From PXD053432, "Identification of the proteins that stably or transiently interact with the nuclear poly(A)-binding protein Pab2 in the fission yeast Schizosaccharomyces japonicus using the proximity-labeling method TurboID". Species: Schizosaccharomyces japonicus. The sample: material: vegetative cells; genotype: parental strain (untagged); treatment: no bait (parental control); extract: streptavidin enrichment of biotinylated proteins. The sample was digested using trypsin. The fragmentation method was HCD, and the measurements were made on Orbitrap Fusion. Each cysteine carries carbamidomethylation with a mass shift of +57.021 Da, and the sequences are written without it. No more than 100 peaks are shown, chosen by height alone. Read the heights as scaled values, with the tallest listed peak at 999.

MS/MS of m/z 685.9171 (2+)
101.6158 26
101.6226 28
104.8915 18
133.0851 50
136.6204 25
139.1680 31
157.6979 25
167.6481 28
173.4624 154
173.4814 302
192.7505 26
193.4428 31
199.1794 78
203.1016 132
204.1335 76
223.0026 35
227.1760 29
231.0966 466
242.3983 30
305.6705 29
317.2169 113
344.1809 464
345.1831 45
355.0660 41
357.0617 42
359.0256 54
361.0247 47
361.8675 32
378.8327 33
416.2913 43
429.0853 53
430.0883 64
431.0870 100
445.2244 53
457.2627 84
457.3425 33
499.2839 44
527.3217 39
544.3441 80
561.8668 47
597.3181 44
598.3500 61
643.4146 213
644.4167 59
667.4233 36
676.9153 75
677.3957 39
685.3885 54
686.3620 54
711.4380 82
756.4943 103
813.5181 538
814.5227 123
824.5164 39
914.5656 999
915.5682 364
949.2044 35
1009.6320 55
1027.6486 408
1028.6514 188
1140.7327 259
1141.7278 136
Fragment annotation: 204.1335 y_2+ +GK | 317.2169 y_3+ +I | 544.3441 y_5+ +QV | 643.4146 y_6+ +V | 756.4943 y_7+ +I | 813.5181 y_8+ +G | 914.5656 y_9+ +T | 1027.6486 y_10+ +L | 1140.7327 y_11+ +L | 231.0966 b_2+ +TE | 344.1809 b_3+ +L | 457.2627 b_4+ +L | 527.3217 y_5-NH3+ | 1009.6320 y_10-H2O+ | 561.8668 y_11-H2O++ | 597.3181 b_6-H2O+ | 203.1016 a_2+ | 676.9153 prec-H2O++ | 677.3957 prec-NH3++ | 199.1794 internal LL-CO | 227.1760 internal LL | 345.1831 b_3+ iso1 | 644.4167 y_6+ iso1 | 814.5227 y_8+ iso1 | 915.5682 y_9+ iso1 | 1028.6514 y_10+ iso1 | 1141.7278 y_11+ iso1
ID: TELLTGIVQVIGK - 99%
Formula: C62H111N15O19
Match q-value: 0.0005
Protein: Acetyl-CoA/biotin carboxylase (cut6, B6K3W9)
Residues: 2261-2273
Organism: Schizosaccharomyces japonicus
Order not shown by the fragments: T1-E2, Q9-V10, G12-K13